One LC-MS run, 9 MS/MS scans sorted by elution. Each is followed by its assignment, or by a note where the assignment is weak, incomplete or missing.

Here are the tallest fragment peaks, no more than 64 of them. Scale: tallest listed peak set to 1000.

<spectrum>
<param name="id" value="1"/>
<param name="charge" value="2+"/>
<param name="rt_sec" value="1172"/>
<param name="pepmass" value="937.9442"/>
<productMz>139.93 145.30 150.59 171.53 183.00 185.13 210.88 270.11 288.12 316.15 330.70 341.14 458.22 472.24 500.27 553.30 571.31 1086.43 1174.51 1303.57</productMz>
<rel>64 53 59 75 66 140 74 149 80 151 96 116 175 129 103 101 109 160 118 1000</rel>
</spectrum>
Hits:
  IAASEVPGDAAAANTDSDAK as its M+1 isotope (low)
Identified fragments: 1303.57 -> y14 | 185.13 -> b2 | 472.24 -> b5 | 571.31 -> b6 | 316.15 -> y3-NH3 | 553.30 -> b6-H2O | 270.11 -> internal PGD | 288.12 -> internal ASE | 341.14 -> internal PGDA

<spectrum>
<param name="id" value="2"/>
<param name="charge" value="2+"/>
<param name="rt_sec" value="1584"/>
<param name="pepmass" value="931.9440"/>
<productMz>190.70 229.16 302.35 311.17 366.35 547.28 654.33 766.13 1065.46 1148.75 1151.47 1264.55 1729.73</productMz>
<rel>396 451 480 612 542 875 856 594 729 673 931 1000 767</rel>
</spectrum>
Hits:
  AANVELISYC(cam)SPDHGTK as its M+1 isotope (low)
Identified fragments: 654.33 -> y6 | 1151.47 -> y10 | 1264.55 -> y11

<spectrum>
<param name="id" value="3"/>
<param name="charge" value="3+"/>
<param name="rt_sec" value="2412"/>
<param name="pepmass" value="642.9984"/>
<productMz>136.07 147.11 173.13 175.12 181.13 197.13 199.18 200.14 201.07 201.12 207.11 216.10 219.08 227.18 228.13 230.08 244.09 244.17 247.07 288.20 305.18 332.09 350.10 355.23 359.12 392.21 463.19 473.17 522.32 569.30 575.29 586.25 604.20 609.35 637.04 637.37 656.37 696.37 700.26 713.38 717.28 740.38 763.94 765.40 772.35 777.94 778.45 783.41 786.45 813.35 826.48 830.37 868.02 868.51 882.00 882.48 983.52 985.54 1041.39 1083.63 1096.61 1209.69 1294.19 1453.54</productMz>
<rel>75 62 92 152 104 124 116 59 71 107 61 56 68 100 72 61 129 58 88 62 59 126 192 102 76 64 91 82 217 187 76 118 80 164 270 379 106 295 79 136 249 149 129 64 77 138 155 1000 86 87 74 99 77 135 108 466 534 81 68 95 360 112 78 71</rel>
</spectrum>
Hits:
  MDNENLLLTVSSSPHIR as its M+1 isotope (high)
Backbone bonds with an ion: 12 of 16 | From protein: Ion-translocating oxidoreductase complex subunit D (rnfD, E6MFT1) | Residues: 1-17 | Organism: Pseudoramibacter alactolyticus
Identified fragments: 175.12 -> y1 | 288.20 -> y2 | 522.32 -> y4 | 609.35 -> y5 | 305.18 -> y5++ | 696.37 -> y6 | 783.41 -> y7 | 392.21 -> y7++ | 882.48 -> y8 | 983.52 -> y9 | 1096.61 -> y10 | 1209.69 -> y11 | 247.07 -> b2 | 604.20 -> b5 | 717.28 -> b6 | 830.37 -> b7 | 765.40 -> y7-H2O | 700.26 -> b6-NH3 | 813.35 -> b7-NH3 | 219.08 -> a2 | 173.13 -> internal TV-CO | 199.18 -> internal LL-CO | 200.14 -> internal NL-CO | 201.12 -> internal TV | 216.10 -> internal NE-CO | 227.18 -> internal LL | 228.13 -> internal NL | 230.08 -> internal DN | 244.09 -> internal NE | 359.12 -> internal DNE

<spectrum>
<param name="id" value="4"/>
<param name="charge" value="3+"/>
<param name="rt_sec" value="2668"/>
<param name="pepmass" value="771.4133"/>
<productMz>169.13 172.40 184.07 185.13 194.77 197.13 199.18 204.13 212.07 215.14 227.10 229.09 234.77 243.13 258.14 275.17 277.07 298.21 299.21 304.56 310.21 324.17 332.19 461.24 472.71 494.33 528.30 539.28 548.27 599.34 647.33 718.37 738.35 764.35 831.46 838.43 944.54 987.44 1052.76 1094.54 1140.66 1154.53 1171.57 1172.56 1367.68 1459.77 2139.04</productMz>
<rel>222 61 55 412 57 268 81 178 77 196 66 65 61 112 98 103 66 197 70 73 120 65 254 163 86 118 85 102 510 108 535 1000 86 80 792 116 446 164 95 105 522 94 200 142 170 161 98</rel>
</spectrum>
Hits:
  AILETAQENNSPVILAVSEGAGK as its M+1 isotope (high)
Backbone bonds with an ion: 14 of 22 | From protein: Fructose-1,6-bisphosphate aldolase, class II (fba, E6MI11) | Residues: 37-59 | Organism: Pseudoramibacter alactolyticus
Identified fragments: 204.13 -> y2 | 275.17 -> y3 | 332.19 -> y4 | 461.24 -> y5 | 548.27 -> y6 | 647.33 -> y7 | 324.17 -> y7++ | 718.37 -> y8 | 831.46 -> y9 | 944.54 -> y10 | 1140.66 -> y12 | 185.13 -> b2 | 298.21 -> b3 | 528.30 -> b5 | 599.34 -> b6 | 1171.57 -> b11 | 1367.68 -> b13 | 258.14 -> y3-NH3 | 838.43 -> b8-H2O | 1154.53 -> b11-NH3 | 169.13 -> internal PV-CO | 197.13 -> internal PV | 215.14 -> internal LE-CO | 229.09 -> internal NN | 243.13 -> internal LE | 310.21 -> internal PVI | 494.33 -> internal PVILA

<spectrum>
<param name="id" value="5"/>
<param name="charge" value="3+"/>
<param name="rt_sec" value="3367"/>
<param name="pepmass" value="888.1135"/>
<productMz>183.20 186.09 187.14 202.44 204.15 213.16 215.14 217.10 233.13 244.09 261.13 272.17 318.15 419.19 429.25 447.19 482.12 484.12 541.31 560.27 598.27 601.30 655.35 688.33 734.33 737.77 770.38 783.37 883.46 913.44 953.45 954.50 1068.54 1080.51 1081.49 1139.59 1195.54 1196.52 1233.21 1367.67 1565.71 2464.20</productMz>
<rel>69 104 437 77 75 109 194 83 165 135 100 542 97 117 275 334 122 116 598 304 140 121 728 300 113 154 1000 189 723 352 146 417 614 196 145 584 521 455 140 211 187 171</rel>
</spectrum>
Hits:
  TIPYGEIQTYQDIANAIDNPTAPR as its M+1 isotope (fairly high)
Backbone bonds with an ion: 10 of 23 | From protein: Methylated-DNA--protein-cysteine methyltransferase (HMP0721_1878, E6MIP3) | Residues: 84-107 | Organism: Pseudoramibacter alactolyticus
Identified fragments: 272.17 -> y2 | 541.31 -> y5 | 655.35 -> y6 | 770.38 -> y7 | 883.46 -> y8 | 954.50 -> y9 | 1068.54 -> y10 | 1139.59 -> y11 | 1367.67 -> y13 | 215.14 -> b2 | 187.14 -> a2 | 186.09 -> internal AN | 233.13 -> internal PY-CO | 244.09 -> internal QD | 261.13 -> internal PY | 318.15 -> internal PYG | 447.19 -> internal PYGE | 560.27 -> internal PYGEI | 688.33 -> internal PYGEIQ

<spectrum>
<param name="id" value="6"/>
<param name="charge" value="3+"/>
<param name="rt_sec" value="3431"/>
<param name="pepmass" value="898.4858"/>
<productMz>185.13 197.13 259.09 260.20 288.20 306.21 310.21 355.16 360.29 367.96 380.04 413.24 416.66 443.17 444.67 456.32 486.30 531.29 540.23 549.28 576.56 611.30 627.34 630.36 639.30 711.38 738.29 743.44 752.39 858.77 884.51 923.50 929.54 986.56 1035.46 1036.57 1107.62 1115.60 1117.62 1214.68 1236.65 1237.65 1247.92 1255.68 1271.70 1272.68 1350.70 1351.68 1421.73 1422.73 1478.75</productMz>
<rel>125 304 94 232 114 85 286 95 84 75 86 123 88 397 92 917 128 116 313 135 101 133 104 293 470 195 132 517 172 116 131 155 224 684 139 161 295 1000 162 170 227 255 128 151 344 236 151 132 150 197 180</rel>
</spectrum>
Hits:
  AIEEPVRQIAENAGVEGSVIVNELR as its M+1 isotope (high)
Backbone bonds with an ion: 15 of 24 | From protein: Chaperonin GroEL (groL, E6MF26) | Residues: 445-469 | Organism: Pseudoramibacter alactolyticus
Identified fragments: 288.20 -> y2 | 531.29 -> y4 | 630.36 -> y5 | 743.44 -> y6 | 929.54 -> y8 | 986.56 -> y9 | 1115.60 -> y10 | 1214.68 -> y11 | 1271.70 -> y12 | 185.13 -> b2 | 923.50 -> b8 | 1036.57 -> b9 | 1107.62 -> b10 | 1236.65 -> b11 | 1350.70 -> b12 | 1421.73 -> b13 | 711.38 -> b13++ | 1478.75 -> b14 | 413.24 -> y7-NH3++ | 627.34 -> y12-H2O++ | 197.13 -> internal PV | 259.09 -> internal EE | 1237.65 -> b11 iso1 | 1422.73 -> b13 iso1

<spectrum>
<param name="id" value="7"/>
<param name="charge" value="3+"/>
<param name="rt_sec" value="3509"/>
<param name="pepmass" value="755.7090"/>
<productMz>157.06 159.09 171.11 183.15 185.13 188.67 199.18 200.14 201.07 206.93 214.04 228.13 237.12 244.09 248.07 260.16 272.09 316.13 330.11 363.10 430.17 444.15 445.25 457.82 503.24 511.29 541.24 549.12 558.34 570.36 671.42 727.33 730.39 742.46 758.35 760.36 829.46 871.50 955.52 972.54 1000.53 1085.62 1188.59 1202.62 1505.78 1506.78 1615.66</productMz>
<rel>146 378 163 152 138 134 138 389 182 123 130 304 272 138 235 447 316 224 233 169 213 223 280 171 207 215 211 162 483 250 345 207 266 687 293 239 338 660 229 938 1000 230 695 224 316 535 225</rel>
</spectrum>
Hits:
  SC(cam)DPAKVPYC(cam)ITEALIQAAR as its M+2 isotope (fairly high)
Backbone bonds with an ion: 10 of 19 | From protein: Probable nitronate monooxygenase (HMP0721_1893, E6MIQ8) | Residues: 303-322 | Organism: Pseudoramibacter alactolyticus
Identified fragments: 445.25 -> y4 | 558.34 -> y5 | 671.42 -> y6 | 742.46 -> y7 | 871.50 -> y8 | 972.54 -> y9 | 1085.62 -> y10 | 1505.78 -> y13 | 248.07 -> b2 | 363.10 -> b3 | 758.35 -> b7 | 955.52 -> y9-NH3 | 444.15 -> internal C(cam)DPA | 1506.78 -> y13 iso1

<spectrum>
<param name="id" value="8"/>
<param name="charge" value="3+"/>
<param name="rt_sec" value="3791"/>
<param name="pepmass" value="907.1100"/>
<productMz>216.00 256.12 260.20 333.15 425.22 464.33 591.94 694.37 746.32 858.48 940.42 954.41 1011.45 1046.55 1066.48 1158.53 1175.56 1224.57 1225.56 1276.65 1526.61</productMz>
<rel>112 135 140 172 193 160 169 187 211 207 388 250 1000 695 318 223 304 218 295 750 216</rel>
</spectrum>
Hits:
  APHLDGDYAAFGQVTEGMDVVDAIVK as its M+1 isotope (low)
Identified fragments: 858.48 -> y8 | 1046.55 -> y10 | 1276.65 -> y12 | 940.42 -> b9 | 1011.45 -> b10 | 1158.53 -> b11

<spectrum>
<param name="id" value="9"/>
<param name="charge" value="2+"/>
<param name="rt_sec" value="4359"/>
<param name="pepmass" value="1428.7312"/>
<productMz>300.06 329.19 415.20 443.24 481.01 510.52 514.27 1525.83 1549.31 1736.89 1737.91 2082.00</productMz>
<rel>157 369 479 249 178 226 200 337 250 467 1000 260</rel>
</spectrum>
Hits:
  DLWVFIETNPDGSAQNVGLELLNPGR as its M+2 isotope (low)
  DLWVFIETN(deam)PDGSAQNVGLELLNPGR as its M+1 isotope (very low)
A deamidated peptide is hard to tell from a heavier isotope of the unmodified one.
Identified fragments, assuming the first: 329.19 -> y3 | 443.24 -> y4 | 1736.89 -> y17 | 415.20 -> b3 | 1737.91 -> y17 iso1

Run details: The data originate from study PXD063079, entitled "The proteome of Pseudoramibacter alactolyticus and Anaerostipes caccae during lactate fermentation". The study covers Anaerostipes caccae and Pseudoramibacter alactolyticus. Sample details: material: cells; time: mid-exponential phase. Proteins were cut into peptides with trypsin. MS/MS on Q Exactive, fragmentation by HCD.